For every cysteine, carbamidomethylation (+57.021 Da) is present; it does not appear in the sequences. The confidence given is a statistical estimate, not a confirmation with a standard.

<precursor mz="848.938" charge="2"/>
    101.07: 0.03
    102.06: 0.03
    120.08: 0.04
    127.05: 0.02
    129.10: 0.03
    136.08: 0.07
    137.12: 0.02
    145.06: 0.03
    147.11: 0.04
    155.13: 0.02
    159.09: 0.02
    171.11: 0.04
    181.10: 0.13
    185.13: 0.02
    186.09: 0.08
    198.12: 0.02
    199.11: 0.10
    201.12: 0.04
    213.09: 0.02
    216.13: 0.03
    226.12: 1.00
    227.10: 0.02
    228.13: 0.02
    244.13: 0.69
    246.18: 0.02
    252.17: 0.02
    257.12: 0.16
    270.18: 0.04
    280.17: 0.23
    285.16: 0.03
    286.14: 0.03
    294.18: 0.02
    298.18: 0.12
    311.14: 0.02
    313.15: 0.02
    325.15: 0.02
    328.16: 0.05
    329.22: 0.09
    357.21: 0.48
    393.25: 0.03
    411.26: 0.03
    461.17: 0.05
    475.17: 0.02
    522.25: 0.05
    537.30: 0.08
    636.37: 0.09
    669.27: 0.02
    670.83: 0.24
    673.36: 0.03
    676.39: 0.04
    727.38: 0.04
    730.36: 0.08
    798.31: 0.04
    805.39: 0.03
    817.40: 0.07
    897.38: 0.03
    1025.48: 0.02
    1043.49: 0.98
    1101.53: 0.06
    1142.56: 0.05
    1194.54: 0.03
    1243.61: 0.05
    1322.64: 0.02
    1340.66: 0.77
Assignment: [+43.0058]-TVLPTVPESPEEEVK
Estimated confidence: 99%
Modified residues: carbamylation on the N-terminus
Molecular formula: C74H121N17O28
Calculated monoisotopic mass: 1695.8567 Da
Explained intensity: 83%
Cleavages seen: 11 of 14
Protein's organism: Homo sapiens
Neutral mass: 1695.861 Da
Fragment matches:
102.06,immonium E
129.10,y1-H2O+
145.06,b1+
147.11,y1+
171.11,int PT-CO
181.10,int PT-H2O
199.11,int PT
201.12,int TV
216.13,a2+
226.12,b2-H2O+
227.10,int PE
244.13,b2+
246.18,y2+
280.17,int PTV-H2O
298.18,int PTV
329.22,a3+
357.21,b3+
411.26,int VLPT
522.25,y9++
537.30,b5-H2O+
636.37,b6-H2O+
669.27,int PESPEE
670.83,y12++
727.38,y13++
730.36,y6+
817.40,y7+
1025.48,y9-H2O+
1043.49,y9+
1142.56,y10+
1243.61,y11+
1322.64,b12+
1340.66,y12+

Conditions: The sample under study is from Homo sapiens. The protease here was trypsin. Fragmentation type: HCD.